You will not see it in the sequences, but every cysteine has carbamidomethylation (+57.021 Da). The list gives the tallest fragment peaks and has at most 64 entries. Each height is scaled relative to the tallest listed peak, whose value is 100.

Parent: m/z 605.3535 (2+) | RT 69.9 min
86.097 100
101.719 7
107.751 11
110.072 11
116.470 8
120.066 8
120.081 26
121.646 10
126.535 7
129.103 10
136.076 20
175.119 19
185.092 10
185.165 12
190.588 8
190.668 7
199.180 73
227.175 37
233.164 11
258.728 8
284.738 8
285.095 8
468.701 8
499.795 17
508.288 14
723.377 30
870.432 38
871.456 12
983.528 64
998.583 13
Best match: LIIFNTYGIR, secure
Modified residues: none
Formula: C58H92N14O14
Theoretical neutral mass: 1208.6917 Da
Mass error: +0.6 ppm
Intensity explained: 62%
Species: Aspergillus brasiliensis
Measured neutral mass: 1208.692 Da
Assigned peaks: 175.119: y1+; 508.288: y4+; 723.377: y6+; 983.528: y8+; 227.175: b2+; 199.180: a2+; 86.097: L/I immonium; 120.081: F immonium; 136.076: Y immonium

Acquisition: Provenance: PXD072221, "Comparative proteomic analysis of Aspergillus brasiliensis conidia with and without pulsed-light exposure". Source species: Aspergillus brasiliensis CBS 101740. The sample: strain: CBS 101740; material: conidia; treatment: untreated control; dose: 0 J/cm2. Digestion: trypsin. MS/MS acquired on Q Exactive HF.